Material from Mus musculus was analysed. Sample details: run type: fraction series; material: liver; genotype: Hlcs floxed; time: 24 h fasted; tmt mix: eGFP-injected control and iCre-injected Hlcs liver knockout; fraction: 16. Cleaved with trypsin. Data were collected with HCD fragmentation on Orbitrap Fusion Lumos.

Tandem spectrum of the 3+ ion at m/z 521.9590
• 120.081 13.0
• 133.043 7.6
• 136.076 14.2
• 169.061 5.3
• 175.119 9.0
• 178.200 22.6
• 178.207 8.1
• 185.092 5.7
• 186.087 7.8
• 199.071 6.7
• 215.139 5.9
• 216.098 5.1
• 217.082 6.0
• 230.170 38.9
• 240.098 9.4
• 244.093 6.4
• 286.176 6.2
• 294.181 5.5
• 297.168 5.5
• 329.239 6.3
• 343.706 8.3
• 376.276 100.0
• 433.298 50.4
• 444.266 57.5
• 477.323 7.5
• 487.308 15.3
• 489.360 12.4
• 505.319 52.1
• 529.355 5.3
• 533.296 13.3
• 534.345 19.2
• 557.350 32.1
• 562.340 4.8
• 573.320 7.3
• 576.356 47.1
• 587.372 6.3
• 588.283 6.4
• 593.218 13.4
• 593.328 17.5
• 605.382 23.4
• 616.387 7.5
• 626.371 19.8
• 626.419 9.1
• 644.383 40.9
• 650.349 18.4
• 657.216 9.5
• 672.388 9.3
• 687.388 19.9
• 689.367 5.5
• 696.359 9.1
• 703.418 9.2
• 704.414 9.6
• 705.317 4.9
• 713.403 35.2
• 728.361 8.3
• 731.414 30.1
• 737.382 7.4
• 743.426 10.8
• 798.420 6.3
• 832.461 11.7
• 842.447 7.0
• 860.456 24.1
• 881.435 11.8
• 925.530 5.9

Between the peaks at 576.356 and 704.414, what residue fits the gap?
Spacing 128.058 -> glutamine (Q), residue mass 128.059.

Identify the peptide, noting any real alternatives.
[+229.1629]-VDLSSEQAEK[+229.1629] (99%)

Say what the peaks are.
376.276: y(1), 505.319: y(2), 576.356: y(3), 704.414: y(4), 329.239: b(1), 444.266: b(2), 557.350: b(3), 644.383: b(4), 731.414: b(5), 860.456: b(6), 487.308: y(2)-H2O, 687.388: y(4)-NH3, 343.706: y(4)-H2O++, 626.371: b(4)-H2O, 713.403: b(5)-H2O, 842.447: b(6)-H2O, 529.355: a(3), 616.387: a(4), 703.418: a(5), 832.461: a(6), 199.071: int. SE-H2O, 217.082: int. SE, 230.170: intact tag

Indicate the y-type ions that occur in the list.
y1, y2, y3 and y4.

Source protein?
Protein FAM98B (Fam98b, Q80VD1), residues 197 to 206.

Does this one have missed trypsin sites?
Zero missed sites.